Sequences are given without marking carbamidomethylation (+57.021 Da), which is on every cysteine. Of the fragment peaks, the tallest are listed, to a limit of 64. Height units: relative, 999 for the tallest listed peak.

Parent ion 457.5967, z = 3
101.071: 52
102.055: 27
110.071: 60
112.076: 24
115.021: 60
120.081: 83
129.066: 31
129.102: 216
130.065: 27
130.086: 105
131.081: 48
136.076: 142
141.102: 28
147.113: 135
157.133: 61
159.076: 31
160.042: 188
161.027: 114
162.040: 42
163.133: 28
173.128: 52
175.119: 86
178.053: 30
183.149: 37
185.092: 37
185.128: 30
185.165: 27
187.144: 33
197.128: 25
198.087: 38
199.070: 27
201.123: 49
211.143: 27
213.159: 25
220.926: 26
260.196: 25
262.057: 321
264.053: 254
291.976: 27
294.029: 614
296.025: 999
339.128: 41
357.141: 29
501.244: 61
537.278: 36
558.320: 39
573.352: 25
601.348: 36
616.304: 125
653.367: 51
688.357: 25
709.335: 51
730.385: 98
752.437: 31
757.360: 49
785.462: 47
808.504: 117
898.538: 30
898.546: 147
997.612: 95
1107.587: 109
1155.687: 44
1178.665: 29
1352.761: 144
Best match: QSGTVLARPGASVK
Confidence in the match: fairly high
Mods: none; Share of listed intensity explained: 19%; Bonds covered: 6 of 13; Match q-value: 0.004; Source protein: Immunoglobulin heavy variable V1-5 (Ighv1-5, A0A0A6YWG2); Protein positions: 25-38; Taxon: Mus musculus; Order taken from the database: Q1-S2, G3-T4, A7-R8, P9-V13
Labelled peaks:
- y1+, 147.113
- y6+, 558.320
- y8+, 785.462
- y9+, 898.546
- y10+, 997.612
- y12+, 1155.687
- y1-H2O+, 129.102
- y1-NH3+, 130.086
- b2-H2O+, 198.087
- b2-NH3+, 199.070
- b4-NH3+, 357.141
- b12-H2O+, 1107.587
- a1+, 101.071

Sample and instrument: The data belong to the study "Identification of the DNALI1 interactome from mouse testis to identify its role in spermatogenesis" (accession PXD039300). In terms of species, the sample is from Mus musculus. Anti-DNALI1 immunoprecipitation from mouse testis was analysed by LC-MS/MS to identify DNALI1-interacting proteins during spermatogenesis. Testis from Dnali1 knockout mice served as the negative control for the wild-type pull-down. Experimental condition: material: testis; genotype: wild type; treatment: anti-DNALI1 immunoprecipitation; extract: anti-DNALI1 immunoprecipitate; method: Orbitrap Fusion HCD DDA. The sample was digested using trypsin. Multiply charged fragments may be listed at their singly charged m/z, since the data were charge-deconvoluted.